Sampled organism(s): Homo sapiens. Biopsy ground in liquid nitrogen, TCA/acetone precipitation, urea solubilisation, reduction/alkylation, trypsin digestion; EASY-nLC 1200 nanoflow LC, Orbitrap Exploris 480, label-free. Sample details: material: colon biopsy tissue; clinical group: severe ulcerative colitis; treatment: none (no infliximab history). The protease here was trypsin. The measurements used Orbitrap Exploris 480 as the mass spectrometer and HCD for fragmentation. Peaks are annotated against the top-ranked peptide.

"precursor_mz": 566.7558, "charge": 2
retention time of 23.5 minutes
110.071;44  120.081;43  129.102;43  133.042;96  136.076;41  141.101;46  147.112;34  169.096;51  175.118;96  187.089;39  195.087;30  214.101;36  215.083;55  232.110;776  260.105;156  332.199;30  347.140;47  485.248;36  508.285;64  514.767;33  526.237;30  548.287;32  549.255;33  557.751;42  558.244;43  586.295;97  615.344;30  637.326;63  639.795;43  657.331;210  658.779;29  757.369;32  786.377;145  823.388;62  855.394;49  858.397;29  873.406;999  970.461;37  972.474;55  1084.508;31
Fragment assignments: y1 +R 175.118; y3 +FY 485.248; y4 +T 586.295; y5 +A 657.331; y6 +E 786.377; y7 +S 873.406; y8 +V 972.474; b2 +C(cam)V 260.105; b3 +S 347.140; y7-H2O 855.394; a1 133.042; a2 232.110; prec-H2O^2+ 557.751; prec-NH3^2+ 558.244; immonium F 120.081; immonium Y 136.076
Plausible peptides: {"C(cam)VSEATFYR": "secure, 99%"}
Molecular formula: C49H73N13O16S
Calculated mass: 1131.5019 Da
Share of listed intensity explained: 75%
Cleavages seen: 7 of 8
Species: Homo sapiens
Observed mass: 1131.497 Da
Residues whose order the peaks leave open: F7-Y8